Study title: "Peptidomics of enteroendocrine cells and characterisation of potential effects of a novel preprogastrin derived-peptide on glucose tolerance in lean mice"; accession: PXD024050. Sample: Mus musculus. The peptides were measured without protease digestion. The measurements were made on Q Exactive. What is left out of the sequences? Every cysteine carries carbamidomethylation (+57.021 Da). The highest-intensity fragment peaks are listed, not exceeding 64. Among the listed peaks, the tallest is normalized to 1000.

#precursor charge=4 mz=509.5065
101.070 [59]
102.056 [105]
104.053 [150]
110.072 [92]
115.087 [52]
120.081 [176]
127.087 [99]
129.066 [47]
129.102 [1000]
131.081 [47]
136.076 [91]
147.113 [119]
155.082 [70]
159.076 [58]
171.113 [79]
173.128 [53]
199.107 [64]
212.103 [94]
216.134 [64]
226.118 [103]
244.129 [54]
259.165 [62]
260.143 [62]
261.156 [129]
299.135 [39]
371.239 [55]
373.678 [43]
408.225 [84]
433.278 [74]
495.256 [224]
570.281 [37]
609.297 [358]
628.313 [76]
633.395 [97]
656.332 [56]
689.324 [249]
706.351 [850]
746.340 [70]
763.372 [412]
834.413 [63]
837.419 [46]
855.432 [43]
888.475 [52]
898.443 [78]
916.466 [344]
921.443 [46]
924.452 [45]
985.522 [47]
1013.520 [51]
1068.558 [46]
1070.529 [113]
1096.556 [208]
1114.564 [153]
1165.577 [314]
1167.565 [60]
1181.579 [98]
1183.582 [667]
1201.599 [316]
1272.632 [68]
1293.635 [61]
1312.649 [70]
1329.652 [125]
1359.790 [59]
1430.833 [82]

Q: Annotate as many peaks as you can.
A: 147.113 (y1); 261.156 (y2); 131.081 (y2 2+); 408.225 (y3); 495.256 (y4); 609.297 (y5); 706.351 (y6); 763.372 (y7); 834.413 (y8); 921.443 (y9); 260.143 (b2); 916.466 (b8); 1013.520 (b9); 1114.564 (b10); 1201.599 (b11); 1272.632 (b12); 1329.652 (b13); 129.102 (y1-H2O); 244.129 (y2-NH3); 689.324 (y6-NH3); 746.340 (y7-NH3); 373.678 (y7-NH3 2+); 1096.556 (b10-H2O); 1183.582 (b11-H2O); 628.313 (b12-NH3 2+); 656.332 (b13-H2O 2+); 888.475 (a8); 985.522 (a9); 101.070 (internal AG-CO); 127.087 (internal GP-CO); 129.066 (internal AG); 155.082 (internal GP); 159.076 (internal SA); 171.113 (internal IG); 199.107 (internal TP); 212.103 (internal PN); 226.118 (internal AGP); 299.135 (internal PNS); 104.053 (imm(M)); 120.081 (imm(F))

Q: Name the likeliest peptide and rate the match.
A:
* MKNIGRDTPTSAGPNSFNK - 99%

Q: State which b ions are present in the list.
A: b2, b8, b9, b10, b11, b12 and b13.

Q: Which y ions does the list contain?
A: y1, y2, y3, y4, y5, y6, y7, y8 and y9.

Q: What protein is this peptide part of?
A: PEST proteolytic signal-containing nuclear protein (Pcnp, Q6P8I4), residues 132 to 150.

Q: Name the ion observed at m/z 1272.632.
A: Peak m/z 1272.632 -> b12: the first 12 residues (MKNIGRDTPTSA), charge 1+.